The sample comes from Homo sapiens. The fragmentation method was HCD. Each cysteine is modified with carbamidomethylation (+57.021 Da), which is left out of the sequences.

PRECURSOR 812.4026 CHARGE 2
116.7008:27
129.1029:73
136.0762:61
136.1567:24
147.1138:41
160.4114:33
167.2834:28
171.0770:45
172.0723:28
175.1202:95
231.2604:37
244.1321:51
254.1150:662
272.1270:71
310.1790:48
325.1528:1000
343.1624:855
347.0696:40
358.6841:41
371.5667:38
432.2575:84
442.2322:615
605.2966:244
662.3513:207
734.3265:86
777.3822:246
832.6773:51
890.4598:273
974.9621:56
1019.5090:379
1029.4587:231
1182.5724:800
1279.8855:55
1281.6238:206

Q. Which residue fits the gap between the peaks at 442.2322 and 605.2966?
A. Between the peaks lies a gap of 163.0644, matching tyrosine (Y), for which the residue mass is 163.0633.

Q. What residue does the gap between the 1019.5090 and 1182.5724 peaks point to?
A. Subtraction gives 163.0634, which matches the residue mass of tyrosine (Y) (163.0633).

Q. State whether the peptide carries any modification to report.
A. Yes, specifically acetylation on the N-terminus.

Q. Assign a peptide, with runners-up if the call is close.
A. (ac)-GATAVYELDTEKER, 99%

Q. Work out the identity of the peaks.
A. y1 (175.12) | y3 (432.26) | y5 (662.35) | y6 (777.38) | y7 (890.46) | y8 (1019.51) | y9 (1182.57) | y10 (1281.62) | b2 (171.08) | b3 (272.13) | b4 (343.16) | b5 (442.23) | b6 (605.30) | b3-H2O (254.12) | b4-H2O (325.15) | a3 (244.13) | immonium Y (136.08)

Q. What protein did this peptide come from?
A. E3 ubiquitin-protein ligase RNF113A (RNF113A, O15541), residues 115 to 128.

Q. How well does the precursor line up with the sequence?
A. Theoretical m/z 812.3967; mass error +7.3 ppm.

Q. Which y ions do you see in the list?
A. y1, y3, y5, y6, y7, y8, y9 and y10.